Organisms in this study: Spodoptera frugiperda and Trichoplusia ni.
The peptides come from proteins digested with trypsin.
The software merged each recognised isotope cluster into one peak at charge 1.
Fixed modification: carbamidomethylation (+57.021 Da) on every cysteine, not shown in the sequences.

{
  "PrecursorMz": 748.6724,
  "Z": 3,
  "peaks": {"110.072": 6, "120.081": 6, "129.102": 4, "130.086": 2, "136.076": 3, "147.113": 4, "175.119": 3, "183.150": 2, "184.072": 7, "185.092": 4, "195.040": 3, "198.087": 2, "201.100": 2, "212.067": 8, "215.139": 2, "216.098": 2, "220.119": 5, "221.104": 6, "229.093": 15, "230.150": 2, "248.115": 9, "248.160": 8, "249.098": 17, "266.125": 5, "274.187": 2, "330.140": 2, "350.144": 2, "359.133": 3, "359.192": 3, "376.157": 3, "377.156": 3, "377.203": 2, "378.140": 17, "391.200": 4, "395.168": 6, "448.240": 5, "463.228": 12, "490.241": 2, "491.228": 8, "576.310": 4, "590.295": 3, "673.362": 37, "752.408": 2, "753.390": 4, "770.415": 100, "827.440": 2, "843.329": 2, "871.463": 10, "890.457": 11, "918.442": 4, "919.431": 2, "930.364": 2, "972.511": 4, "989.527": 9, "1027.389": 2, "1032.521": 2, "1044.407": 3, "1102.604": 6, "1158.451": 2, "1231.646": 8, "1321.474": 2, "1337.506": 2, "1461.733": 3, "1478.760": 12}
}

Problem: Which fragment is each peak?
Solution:
  110.072 imm H
  120.081 imm F
  175.119 y1
  198.087 internal-NT-H2O
  201.100 a2
  212.067 b2-NH3
  216.098 internal-NT
  229.093 b2
  330.140 internal-NNT
  359.133 b3-NH3
  376.157 b3
  377.203 y7-NH3++
  378.140 b7-NH3++
  463.228 y4
  576.310 y5
  673.362 y6
  752.408 y7-H2O
  753.390 y7-NH3
  770.415 y7
  843.329 b8
  871.463 y8
  930.364 b9
  972.511 y9
  1027.389 b10-NH3
  1044.407 b10
  1158.451 b11

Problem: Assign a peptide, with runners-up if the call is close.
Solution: NNFDGSHASNNNTTPPISNSR, probability 99%

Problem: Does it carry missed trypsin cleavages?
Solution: No.

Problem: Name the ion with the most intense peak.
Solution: The m/z 770.415 peak is y7, meaning the last 7 residues (PPISNSR), charge 1+.